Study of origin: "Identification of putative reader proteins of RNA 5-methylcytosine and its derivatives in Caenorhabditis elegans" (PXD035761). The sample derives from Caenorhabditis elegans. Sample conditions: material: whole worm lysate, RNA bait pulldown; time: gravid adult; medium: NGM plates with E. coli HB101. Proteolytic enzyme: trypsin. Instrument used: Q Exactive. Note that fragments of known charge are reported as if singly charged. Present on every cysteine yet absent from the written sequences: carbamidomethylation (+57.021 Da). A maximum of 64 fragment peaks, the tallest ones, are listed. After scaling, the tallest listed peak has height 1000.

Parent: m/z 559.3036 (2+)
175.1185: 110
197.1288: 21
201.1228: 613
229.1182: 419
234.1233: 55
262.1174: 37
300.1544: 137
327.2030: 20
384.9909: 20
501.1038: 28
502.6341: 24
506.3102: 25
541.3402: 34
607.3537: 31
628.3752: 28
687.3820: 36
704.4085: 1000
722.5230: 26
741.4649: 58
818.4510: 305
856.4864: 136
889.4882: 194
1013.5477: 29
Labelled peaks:
ion	m/z
y1 +R	175.1185
y4 +AFI	506.3102
y5 +T	607.3537
y6 +P	704.4085
y7 +N	818.4510
y8 +A	889.4882
b2 +DI	229.1182
b3 +A	300.1544
y6-17	687.3820
a2	201.1228
Peptide candidates: {"DIANPTAFIR": "70%", "DLANPTAFIR": "30%"}
These differ only by I and L, which have the same mass.
Observed mass: 1116.593 Da